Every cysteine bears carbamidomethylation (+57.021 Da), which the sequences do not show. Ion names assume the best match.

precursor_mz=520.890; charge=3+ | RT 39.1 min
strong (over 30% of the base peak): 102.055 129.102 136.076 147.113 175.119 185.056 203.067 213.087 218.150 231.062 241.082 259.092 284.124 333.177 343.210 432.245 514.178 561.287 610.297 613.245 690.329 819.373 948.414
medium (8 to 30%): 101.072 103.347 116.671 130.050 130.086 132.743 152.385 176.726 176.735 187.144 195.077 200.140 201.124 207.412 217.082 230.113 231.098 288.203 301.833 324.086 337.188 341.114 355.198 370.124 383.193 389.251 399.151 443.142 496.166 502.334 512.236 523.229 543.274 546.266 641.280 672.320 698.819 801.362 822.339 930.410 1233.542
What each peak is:
imm(E)	102.055
y1-H2O	129.102
y1-NH3	130.086
y1	147.113
y2-H2O	200.140
y2-NH3	201.124
a2	203.067
DP internal	213.087
y2	218.150
b2	231.062
EE-CO internal	231.098
EE-H2O internal	241.082
EE internal	259.092
PDA internal	284.124
y3	333.177
PDAV internal	383.193
DPDA internal	399.151
y4	432.245
b4	443.142
b5-H2O	496.166
PDAVE internal	512.236
b5	514.178
y5-H2O	543.274
y5	561.287
b6	613.245
PDAVEE internal	641.280
y6-H2O	672.320
y6	690.329
y7-H2O	801.362
y7	819.373
y8-H2O	930.410
y8	948.414
y11	1233.542
Top hit: DDPDAVEEEEVDAK - very strong
Elemental formula: C63H97N15O31
Calculated mass: 1559.6475 Da
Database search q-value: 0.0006
Organism: Stylophora pistillata
Precursor neutral mass: 1559.648 Da
Peptide ends: one end was not made by the enzyme

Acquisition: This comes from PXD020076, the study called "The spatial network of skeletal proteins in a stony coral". Derived from Stylophora pistillata. The sample: material: skeleton (cleaned skeletal powder); treatment: BS3 cross-linking; extract: EDTA-soluble skeletal organic matrix. Digested with trypsin. MS instrument: Q Exactive HF.